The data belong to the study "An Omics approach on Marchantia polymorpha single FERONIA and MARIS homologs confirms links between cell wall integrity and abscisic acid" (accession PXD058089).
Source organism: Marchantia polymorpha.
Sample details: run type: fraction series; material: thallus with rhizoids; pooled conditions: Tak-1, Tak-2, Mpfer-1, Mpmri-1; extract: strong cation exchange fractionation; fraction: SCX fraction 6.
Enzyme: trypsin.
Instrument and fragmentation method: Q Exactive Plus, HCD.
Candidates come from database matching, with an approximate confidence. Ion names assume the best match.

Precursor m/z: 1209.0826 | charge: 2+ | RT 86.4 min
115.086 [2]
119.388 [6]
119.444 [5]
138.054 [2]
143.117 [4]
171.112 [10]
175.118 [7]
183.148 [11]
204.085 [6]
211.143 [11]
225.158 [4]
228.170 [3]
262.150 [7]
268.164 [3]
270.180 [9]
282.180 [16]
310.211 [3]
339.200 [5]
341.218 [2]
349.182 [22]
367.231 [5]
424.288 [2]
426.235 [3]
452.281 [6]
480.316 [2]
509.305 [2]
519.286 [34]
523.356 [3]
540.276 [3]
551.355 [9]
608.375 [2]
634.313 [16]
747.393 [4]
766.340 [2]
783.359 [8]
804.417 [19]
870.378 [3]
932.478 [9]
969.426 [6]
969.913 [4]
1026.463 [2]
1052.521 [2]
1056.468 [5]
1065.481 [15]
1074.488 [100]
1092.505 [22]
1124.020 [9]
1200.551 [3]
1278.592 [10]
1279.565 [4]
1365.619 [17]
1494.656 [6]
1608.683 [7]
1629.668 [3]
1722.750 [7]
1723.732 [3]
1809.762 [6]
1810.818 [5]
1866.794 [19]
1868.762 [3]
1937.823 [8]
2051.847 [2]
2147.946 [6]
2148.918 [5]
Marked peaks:
- 175.118: y1 +R
- 262.150: y2 +S
- 349.182: y3 +S
- 519.286: y5 +GL
- 634.313: y6 +D
- 747.393: y7 +L
- 804.417: y8 +G
- 932.478: y9 +Q
- 1092.505: y10 +C[+57.0215]
- 1278.592: y11 +W
- 1365.619: y12 +S
- 1494.656: y13 +E
- 1608.683: y14 +N
- 1722.750: y15 +N
- 1809.762: y16 +S
- 1866.794: y17 +G
- 1937.823: y18 +A
- 969.426: y18^2
- 2147.946: y20 +PL
- 1074.488: y20^2
- 1124.020: y21^2 +V
- 171.112: b2 +GL
- 270.180: b3 +V
- 367.231: b4 +P
- 480.316: b5 +L
- 551.355: b6 +A
- 608.375: b7 +G
- 1052.521: b11
- 1065.481: y20-H2O^2
- 143.117: a2
- 523.356: a6
- 1200.551: p-NH3^2
- 183.148: int(PL-CO)
- 211.143: int(PL)
- 282.180: int(PLA)
- 310.211: int(LVP)
- 339.200: int(PLAG)
- 426.235: int(PLAGS)
- 540.276: int(PLAGSN)
First choice: GLVPLAGSNNESWC[+57.0215]QGLDGLSSR
Match probability: 0.99
Not ruled out: none
Mods: carbamidomethylation on C14
Chemical formula: C101H161N31O36S
Precursor mass error: +2.7 ppm
Intensity explained: 83%
Backbone bonds with an ion: 20 of 22
Protein match: Fructose-bisphosphate aldolase (AXG93_4542s1060, A0A176W271)
Residues: 150-172